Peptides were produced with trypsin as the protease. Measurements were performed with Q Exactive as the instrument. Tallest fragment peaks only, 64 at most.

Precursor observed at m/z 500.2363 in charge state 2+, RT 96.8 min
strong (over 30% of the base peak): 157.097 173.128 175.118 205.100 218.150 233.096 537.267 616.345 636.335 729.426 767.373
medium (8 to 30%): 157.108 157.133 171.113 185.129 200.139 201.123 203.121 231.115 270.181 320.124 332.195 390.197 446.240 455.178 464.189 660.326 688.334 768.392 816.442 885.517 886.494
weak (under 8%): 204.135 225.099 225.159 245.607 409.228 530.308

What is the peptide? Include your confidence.
TMMVFGDAK
Certainty: 99%

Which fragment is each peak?
205.100,a2
537.267,y5
767.373,y7
233.096,b2
636.335,y6
218.150,y2
320.124,int FGD
201.123,y2-NH3
200.139,y2-H2O
390.197,y4
Looks chimeric with: IGVLGLNGAGK/2 at m/z 499.80, with b2 171.113, y2 204.135, b3 270.181, y4 332.195, y7 616.345, y8 729.426, y10 885.517